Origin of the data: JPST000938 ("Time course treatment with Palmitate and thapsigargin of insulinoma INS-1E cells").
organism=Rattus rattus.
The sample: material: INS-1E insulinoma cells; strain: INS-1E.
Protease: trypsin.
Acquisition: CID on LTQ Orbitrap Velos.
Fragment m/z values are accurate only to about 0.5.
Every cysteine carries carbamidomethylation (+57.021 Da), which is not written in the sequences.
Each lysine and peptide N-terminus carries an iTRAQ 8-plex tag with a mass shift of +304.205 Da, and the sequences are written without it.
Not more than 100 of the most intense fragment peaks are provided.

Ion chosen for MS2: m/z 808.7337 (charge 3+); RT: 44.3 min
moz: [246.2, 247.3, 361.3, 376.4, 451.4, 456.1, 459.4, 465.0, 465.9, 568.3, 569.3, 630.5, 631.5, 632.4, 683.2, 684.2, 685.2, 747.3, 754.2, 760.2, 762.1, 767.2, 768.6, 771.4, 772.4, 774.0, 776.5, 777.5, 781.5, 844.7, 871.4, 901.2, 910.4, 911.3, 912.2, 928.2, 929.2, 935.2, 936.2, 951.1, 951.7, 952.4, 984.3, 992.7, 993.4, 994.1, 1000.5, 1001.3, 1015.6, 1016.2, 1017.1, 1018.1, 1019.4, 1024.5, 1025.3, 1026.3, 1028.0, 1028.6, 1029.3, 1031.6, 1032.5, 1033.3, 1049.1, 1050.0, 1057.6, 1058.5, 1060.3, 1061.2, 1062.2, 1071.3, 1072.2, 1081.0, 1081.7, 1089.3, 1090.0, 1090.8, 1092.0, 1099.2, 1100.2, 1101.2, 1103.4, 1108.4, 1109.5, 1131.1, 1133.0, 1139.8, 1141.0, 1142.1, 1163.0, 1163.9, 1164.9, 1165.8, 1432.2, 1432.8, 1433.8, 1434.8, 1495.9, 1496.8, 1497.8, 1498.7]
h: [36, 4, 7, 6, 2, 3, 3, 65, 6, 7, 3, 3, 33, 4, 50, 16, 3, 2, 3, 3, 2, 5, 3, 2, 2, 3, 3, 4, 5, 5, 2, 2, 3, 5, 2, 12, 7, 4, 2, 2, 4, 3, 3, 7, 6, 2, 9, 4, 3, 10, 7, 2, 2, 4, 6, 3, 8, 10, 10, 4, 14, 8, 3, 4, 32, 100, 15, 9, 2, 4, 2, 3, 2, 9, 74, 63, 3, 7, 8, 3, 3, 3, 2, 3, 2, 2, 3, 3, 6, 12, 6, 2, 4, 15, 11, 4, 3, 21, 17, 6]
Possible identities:
1. AM[Oxidation]GNLQIDFADPQRADDAR (prob. 90%)
Elemental formula: C94[13C]7H162N31[15N]O35S | Calculated monoisotopic mass: 2423.1806 Da | Precursor mass error: -0.6 ppm | Explained intensity: 33% | Bond coverage: 6 of 18 | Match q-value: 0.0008 | Protein match: Guanine nucleotide-binding protein G(i) subunit alpha-2 (Gnai2, P04897) | Location: 87-105 | Measured neutral mass: 2423.179 Da
Peak assignments:
246.2	y2
361.3	y3
376.4	b1
465.0	y8++
631.5	y11++
951.7	y17++
1016.2	y18-H2O++
1031.6	b7-NH3
1032.5	b16++
1090.0	b17++
1163.9	b8
1164.9	b8 isotope
1496.8	b11
1497.8	b11 isotope